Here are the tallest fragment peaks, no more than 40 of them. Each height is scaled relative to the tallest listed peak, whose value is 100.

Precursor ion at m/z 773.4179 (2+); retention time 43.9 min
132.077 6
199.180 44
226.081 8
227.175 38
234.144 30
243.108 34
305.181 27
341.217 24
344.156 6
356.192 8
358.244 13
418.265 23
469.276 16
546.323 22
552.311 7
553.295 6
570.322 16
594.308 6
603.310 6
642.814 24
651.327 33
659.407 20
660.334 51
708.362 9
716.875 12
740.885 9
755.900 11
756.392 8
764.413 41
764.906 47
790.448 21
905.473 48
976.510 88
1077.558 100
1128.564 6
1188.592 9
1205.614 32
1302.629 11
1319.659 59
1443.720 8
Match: ILNQTADMLQLASK
ID confidence: 99%
Mods: none | Chemical formula: C66H116N18O22S | Precursor error: -1.3 ppm | Explained intensity: 92% | Bond coverage: 12 of 13 | Measured neutral mass: 1544.821 Da | Order not shown by the fragments: S13-K14
Fragment ions:
* 1077.558 = y10
* 976.510 = y9
* 1319.659 = y12
* 660.334 = y12²⁺
* 905.473 = y8
* 764.906 = precursor-NH3²⁺
* 199.180 = a2
* 764.413 = precursor-H2O²⁺
* 227.175 = b2
* 243.108 = internal-NQ
* 651.327 = y12-H2O²⁺
* 1205.614 = y11
* 234.144 = y2
* 305.181 = y3
* 341.217 = b3
* 418.265 = y4
* 546.323 = y5
* 790.448 = y7
* 659.407 = y6
* 469.276 = b4
* 570.322 = b5
* 716.875 = y13²⁺
* 1302.629 = y12-NH3
* 708.362 = y13-NH3²⁺
* 1188.592 = y11-NH3
* 756.392 = b7
* 356.192 = internal-LNQ
* 552.311 = b5-H2O
* 344.156 = internal-NQT
* 603.310 = y11²⁺
* 1128.564 = b10
* 594.308 = y11-H2O²⁺
* 553.295 = b5-NH3

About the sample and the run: Conditions of this sample: run type: standard. The peptide ions were fragmented by HCD. The sample consists of synthetic peptides.